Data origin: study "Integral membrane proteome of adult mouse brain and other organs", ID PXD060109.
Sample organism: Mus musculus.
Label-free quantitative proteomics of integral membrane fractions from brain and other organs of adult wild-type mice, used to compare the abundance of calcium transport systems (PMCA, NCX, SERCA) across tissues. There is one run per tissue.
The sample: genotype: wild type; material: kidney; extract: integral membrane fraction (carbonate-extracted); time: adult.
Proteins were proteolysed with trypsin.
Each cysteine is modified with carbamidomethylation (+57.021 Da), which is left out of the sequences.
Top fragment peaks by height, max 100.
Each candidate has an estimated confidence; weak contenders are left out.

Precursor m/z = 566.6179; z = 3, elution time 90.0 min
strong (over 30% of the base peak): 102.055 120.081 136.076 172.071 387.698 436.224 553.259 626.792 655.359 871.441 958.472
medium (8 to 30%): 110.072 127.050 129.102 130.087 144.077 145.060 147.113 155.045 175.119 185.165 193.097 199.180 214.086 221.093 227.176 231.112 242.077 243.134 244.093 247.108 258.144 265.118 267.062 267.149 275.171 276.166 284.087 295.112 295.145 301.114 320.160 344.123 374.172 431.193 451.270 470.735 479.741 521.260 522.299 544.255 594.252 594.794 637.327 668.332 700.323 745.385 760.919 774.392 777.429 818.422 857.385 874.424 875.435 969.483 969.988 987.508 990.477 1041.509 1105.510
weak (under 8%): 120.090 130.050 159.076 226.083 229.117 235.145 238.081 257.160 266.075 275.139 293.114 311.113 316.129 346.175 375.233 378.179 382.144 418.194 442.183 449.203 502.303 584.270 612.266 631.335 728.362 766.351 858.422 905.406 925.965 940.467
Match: EYVGYVLENENIQK
How sure: 99%
PTMs: none; Theoretical neutral mass: 1696.8308 Da; Bond coverage: 11 of 13; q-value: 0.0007; Source protein: Beta-1,3-galactosyl-O-glycosyl-glycoprotein beta-1,6-N-acetylglucosaminyltransferase (Gcnt1, Q09324); Residues: 294-307; Stretches of unproven order: E1-Y2, N11-I12
Annotated peaks: 102.06 a1 | 129.10 y1-18 | 130.09 y1-17 | 136.08 imm. Y | 147.11 y1 | 257.16 y2-18 | 258.14 y2-17 | 265.12 a2 | 275.17 y2 | 293.11 b2 | 374.17 b3-18 | 431.19 b4-18 | 436.22 y11^3+ | 449.20 b4 | 502.30 y4 | 584.27 a5 | 594.25 b5-18 | 612.27 b5 | 631.34 y5 | 728.36 y6-17 | 745.39 y6 | 874.42 y7 | 987.51 y8